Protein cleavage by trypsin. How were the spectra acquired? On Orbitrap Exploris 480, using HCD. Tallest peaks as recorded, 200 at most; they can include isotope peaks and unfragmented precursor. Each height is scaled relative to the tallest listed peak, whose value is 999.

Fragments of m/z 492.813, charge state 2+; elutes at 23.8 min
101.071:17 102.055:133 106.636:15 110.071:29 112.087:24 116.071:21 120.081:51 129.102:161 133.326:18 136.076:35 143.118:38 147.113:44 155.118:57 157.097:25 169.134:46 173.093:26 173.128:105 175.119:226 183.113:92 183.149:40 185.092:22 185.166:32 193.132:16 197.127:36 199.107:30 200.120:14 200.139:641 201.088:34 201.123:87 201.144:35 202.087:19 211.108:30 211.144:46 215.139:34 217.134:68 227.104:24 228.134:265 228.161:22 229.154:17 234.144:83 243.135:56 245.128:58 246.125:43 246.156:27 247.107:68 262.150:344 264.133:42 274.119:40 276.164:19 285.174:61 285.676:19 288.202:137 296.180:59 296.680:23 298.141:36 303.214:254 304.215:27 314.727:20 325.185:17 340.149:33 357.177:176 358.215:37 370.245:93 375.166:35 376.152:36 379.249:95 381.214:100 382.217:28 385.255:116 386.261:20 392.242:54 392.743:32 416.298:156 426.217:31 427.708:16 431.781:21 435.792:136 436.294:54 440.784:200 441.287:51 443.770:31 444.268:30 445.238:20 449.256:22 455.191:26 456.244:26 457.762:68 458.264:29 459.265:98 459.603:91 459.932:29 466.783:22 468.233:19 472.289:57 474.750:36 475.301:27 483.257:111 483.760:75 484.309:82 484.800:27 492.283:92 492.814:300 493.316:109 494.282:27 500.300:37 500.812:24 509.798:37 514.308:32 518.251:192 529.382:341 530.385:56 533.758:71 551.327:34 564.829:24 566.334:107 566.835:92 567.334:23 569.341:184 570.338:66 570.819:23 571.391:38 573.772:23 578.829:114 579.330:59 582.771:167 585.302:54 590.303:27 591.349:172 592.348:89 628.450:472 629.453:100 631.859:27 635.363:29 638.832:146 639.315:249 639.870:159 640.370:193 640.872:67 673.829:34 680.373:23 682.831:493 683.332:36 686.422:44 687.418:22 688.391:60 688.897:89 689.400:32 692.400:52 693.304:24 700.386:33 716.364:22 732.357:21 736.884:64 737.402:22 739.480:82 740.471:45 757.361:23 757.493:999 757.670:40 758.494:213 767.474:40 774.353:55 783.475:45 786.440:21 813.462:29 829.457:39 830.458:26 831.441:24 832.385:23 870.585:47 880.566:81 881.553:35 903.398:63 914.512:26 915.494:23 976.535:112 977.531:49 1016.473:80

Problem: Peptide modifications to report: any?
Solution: None to report.

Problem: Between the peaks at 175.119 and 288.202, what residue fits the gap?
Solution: Observed difference: 113.083. Matching residue: leucine or isoleucine (L/I). Residue mass: 113.084.

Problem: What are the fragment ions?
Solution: 175.119: y1 +R, 288.202: y2 +L, 416.298: y3 +K, 529.382: y4 +L, 628.450: y5 +V, 314.727: y5^2, 757.493: y6 +E, 379.249: y6^2, 870.585: y7 +L, 435.792: y7^2, 228.134: b2 +NL, 357.177: b3 +E, 456.244: b4 +V, 739.480: y6-18, 740.471: y6-17, 370.245: y6-18^2, 211.108: b2-17, 340.149: b3-17, 200.139: a2, 492.814: precursor^2, 102.055: immonium E, 112.087: immonium R-17, 201.144: a2 isotope, 436.294: y7^2 isotope, 493.316: precursor^2 isotope, 530.385: y4 isotope, 629.453: y5 isotope, 758.494: y6 isotope

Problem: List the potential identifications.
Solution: NLEVLKLR
Assignment confidence: high

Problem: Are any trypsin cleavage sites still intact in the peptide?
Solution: The missed-cleavage count is 1, with no cut after K6.

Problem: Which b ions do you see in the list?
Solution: b2, b3 and b4.

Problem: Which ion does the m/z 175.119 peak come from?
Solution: Ion y1 is the peak at m/z 175.119: the last residue (R), charge 1+.

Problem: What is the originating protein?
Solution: HlyD family efflux transporter periplasmic adaptor subunit (Amuc_0694, B2UPZ6), residues 91 to 98.